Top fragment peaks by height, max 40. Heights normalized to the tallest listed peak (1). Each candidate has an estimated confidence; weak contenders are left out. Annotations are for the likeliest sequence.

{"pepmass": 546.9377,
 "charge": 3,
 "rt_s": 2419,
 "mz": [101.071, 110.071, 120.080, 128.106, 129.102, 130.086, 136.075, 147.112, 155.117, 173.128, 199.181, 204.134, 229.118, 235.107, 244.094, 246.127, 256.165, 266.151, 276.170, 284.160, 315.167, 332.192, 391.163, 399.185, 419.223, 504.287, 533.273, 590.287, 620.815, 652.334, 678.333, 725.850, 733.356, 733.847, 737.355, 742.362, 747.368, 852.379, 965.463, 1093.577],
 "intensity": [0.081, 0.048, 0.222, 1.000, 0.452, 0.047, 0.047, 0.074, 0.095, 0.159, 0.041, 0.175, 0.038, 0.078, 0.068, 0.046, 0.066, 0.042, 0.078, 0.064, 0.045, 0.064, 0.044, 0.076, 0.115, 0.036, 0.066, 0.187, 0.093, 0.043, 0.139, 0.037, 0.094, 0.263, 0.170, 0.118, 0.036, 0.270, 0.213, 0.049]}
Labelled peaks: y(1) 147.11; y(2) 204.13; y(3) 332.19; y(4) 419.22; y(5) 533.27; y(6) 590.29; y(7) 737.36; y(8) 852.38; y(9) 965.46; y(11)^2+ 620.82; y(12)^2+ 678.33; y(13)^2+ 742.36; b(2) 284.16; b(3) 399.19; y(1)-H2O 129.10; y(1)-NH3 130.09; y(3)-NH3 315.17; y(13)-H2O^2+ 733.36; y(13)-NH3^2+ 733.85; b(2)-H2O 266.15; a(1) 128.11; a(2) 256.17; LD internal 229.12; QD internal 244.09; FK internal 276.17; QDF internal 391.16; imm Q 101.07; imm F 120.08
Best hit: (+42.01)-LQDFKLDFGNSQGK, 99%
Theoretical neutral mass: 1637.8049 Da
Precursor error: -8.3 ppm
Intensity explained: 86%
Bonds covered: 12 of 13
Taxon: Homo sapiens
Measured neutral mass: 1637.791 Da

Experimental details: Taxon: Homo sapiens. Proteolytic enzyme: trypsin. Which fragmentation method? HCD.